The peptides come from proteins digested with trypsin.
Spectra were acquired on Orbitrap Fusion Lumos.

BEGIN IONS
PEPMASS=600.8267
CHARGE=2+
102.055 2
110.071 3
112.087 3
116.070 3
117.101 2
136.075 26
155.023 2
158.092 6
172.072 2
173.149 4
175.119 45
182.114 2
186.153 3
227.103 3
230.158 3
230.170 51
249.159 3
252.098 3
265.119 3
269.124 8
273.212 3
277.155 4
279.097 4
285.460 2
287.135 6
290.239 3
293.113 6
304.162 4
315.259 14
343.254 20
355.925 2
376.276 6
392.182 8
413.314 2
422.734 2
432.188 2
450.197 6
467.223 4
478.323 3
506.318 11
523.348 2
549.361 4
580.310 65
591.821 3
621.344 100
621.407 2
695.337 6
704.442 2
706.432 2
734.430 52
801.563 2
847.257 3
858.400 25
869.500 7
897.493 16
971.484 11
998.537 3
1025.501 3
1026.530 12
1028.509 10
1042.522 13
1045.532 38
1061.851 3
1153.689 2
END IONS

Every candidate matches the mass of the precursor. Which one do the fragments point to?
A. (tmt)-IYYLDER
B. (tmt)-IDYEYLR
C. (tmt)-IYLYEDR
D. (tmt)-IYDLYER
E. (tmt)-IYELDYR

D: (tmt)-IYDLYER.

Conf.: confident, 99%
Ions assigned: 102.055 Imm-E | 112.087 Imm-R-NH3 | 136.075 Imm-Y | 158.092 y1-NH3 | 175.119 y1 | 230.170 tag ion | 249.159 LY-CO internal | 265.119 YE-CO internal | 277.155 LY internal | 279.097 YD internal | 287.135 y2-NH3 | 293.113 YE internal | 304.162 y2 | 315.259 a1 | 343.254 b1 | 392.182 YDL internal | 450.197 y3-NH3 | 467.223 y3 | 478.323 a2 | 506.318 b2 | 580.310 y4 | 591.821 precursor-H2O++ | 621.344 b3 | 695.337 y5 | 706.432 a4 | 734.430 b4 | 858.400 y6 | 869.500 a5 | 897.493 b5 | 998.537 a6 | 1026.530 b6